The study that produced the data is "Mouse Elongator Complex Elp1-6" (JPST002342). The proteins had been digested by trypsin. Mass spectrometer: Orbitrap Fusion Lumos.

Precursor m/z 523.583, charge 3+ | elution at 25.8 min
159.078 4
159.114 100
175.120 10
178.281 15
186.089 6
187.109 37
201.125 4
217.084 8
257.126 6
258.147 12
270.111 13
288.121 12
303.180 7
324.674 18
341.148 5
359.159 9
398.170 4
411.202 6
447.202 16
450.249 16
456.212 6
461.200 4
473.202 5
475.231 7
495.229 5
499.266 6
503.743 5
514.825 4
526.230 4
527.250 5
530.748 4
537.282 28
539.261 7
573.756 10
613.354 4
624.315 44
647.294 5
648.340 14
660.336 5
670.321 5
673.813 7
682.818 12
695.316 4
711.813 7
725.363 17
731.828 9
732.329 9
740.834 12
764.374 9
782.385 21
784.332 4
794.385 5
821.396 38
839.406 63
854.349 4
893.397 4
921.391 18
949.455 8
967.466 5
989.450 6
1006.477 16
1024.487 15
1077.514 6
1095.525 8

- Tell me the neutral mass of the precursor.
  Result 1567.727 Da; calc: (m/z − 1.00728) × 3.

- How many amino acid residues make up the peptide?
  It has 16 residues.

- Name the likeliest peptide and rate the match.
  #1 SVASEAGQGGTSSFQR	very high, 99%

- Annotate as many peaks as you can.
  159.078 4 int. AS
159.114 100 a2
175.120 10 y1
178.281 15 ?
186.089 6 int. GQ
187.109 37 b2
201.125 4 ?
217.084 8 int. SE
257.126 6 int. AGQ
258.147 12 b3
270.111 13 int. ASE-H2O
288.121 12 int. ASE
303.180 7 y2
324.674 18 ?
341.148 5 ?
359.159 9 int. ASEA
398.170 4 ?
411.202 6 y8-H2O^2+
447.202 16 ?
450.249 16 y3
456.212 6 b5-H2O
461.200 4 ?
473.202 5 ?
475.231 7 y9-H2O^2+
495.229 5 ?
499.266 6 ?
503.743 5 y10-H2O^2+
514.825 4 ?
526.230 4 ?
527.250 5 b6-H2O
530.748 4 ?
537.282 28 y4
539.261 7 y11-H2O^2+
573.756 10 ?
613.354 4 ?
624.315 44 y5
647.294 5 y13-H2O^2+
648.340 14 ?
660.336 5 ?
670.321 5 ?
673.813 7 ?
682.818 12 y14-H2O^2+
695.316 4 ?
711.813 7 ?
725.363 17 y6
731.828 9 ?
732.329 9 ?
740.834 12 ?
764.374 9 y7-H2O
782.385 21 y7
784.332 4 ?
794.385 5 ?
821.396 38 y8-H2O
839.406 63 y8
854.349 4 ?
893.397 4 ?
921.391 18 ?
949.455 8 y9-H2O
967.466 5 y9
989.450 6 ?
1006.477 16 y10-H2O
1024.487 15 y10
1077.514 6 y11-H2O
1095.525 8 y11

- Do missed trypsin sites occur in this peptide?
  Missed cleavages: none.